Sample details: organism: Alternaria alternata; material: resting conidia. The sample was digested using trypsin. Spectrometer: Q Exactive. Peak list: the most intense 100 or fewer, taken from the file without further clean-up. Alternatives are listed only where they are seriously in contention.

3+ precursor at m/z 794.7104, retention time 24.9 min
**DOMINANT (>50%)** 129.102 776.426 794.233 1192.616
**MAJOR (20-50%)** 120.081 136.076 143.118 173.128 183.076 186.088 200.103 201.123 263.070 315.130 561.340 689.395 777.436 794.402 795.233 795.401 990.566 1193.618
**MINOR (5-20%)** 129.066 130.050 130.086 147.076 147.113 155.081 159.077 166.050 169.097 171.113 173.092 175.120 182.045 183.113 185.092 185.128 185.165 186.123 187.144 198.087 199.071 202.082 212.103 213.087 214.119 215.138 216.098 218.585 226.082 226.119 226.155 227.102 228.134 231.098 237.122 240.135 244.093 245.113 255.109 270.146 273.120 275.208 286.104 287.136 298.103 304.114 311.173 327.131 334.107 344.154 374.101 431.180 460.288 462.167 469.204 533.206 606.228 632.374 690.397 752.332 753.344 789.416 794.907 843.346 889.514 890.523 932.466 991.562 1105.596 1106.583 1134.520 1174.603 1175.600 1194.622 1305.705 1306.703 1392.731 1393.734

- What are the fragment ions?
  y1-H2O at 129.102, y1-NH3 at 130.086, y1 at 147.113, b2-NH3 at 183.076, internal-SGA-H2O at 198.087, b2 at 200.103, internal-SGA at 216.098, internal-ASN-H2O at 255.109, internal-ASN at 273.120, y2 at 275.208, internal-SDT-H2O at 286.104, a3 at 287.136, b3-NH3 at 298.103, internal-SDT at 304.114, b3 at 315.130, internal-DM(+15.99)A at 334.107, internal-ASNA at 344.154, y4 at 460.288, b4 at 462.167, b5-CH4SO at 469.204, b5 at 533.206, y5 at 561.340, y6 at 632.374, y7 at 689.395, y7 M+1 at 690.397, y8 at 776.426, y8 M+1 at 777.436, y16^2 at 789.416, y9 at 889.514, y9 M+1 at 890.523, y10 at 990.566, y10 M+1 at 991.562, y11 at 1105.596, y12-H2O at 1174.603, y12-H2O M+1 at 1175.600, y12 at 1192.616, y12 M+1 at 1193.618, y12 M+2 at 1194.622, y13 at 1305.705, y13 M+1 at 1306.703, y14 at 1392.731, y14 M+1 at 1393.734

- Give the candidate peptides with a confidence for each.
  AQDM(+15.99)ASNAGQSISDTLSGATGQKK 0.99

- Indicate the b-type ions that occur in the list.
  b2, b3, b4 and b5.

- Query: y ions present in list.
  y1, y2, y4, y5, y6, y7, y8, y9, y10, y11, y12, y13, y14 and y16.

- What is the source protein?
  Chaperone/heat shock protein-like protein Hsp12 (AA0117_g7995, A0A177DZ48, Alternaria alternata), residues 78 to 101.